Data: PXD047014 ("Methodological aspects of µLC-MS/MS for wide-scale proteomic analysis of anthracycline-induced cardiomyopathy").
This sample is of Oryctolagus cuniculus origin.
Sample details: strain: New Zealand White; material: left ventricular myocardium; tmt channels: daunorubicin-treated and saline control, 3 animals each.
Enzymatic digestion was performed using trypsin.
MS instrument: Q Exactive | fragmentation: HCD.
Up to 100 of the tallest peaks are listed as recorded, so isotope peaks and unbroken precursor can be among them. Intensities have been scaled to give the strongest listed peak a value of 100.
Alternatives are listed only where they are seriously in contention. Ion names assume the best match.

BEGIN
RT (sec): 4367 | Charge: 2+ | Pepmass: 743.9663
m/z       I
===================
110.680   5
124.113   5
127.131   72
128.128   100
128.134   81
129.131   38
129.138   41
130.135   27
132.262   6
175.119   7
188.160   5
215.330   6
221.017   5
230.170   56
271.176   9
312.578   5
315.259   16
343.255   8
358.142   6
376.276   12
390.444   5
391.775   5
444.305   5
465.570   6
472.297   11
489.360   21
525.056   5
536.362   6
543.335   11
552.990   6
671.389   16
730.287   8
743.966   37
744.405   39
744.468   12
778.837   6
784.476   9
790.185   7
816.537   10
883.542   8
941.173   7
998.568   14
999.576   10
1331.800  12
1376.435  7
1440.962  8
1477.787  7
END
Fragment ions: 127.131: reporter, 128.128: reporter, 128.134: reporter, 129.131: reporter, 129.138: reporter, 130.135: reporter, 230.170: cleaved tag, 315.259: a1, 343.255: b1, 376.276: y1, 444.305: a2, 472.297: b2, 489.360: y2, 543.335: b3, 671.389: b4, 743.966: p++, 744.468: p++ iso1, 784.476: b5, 816.537: y5, 883.542: b6, 998.568: b7, 999.576: b7 iso1
Proposed sequence: (tmt)-LEAQLVDLK(tmt) (secure, 99%)
Monoisotopic mass: 1485.9172 Da
Error: +0.6 ppm
Matched intensity: 76%
Bond coverage: 8 of 8
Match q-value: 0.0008
Species: Oryctolagus cuniculus
Order not fixed by the main ion series: none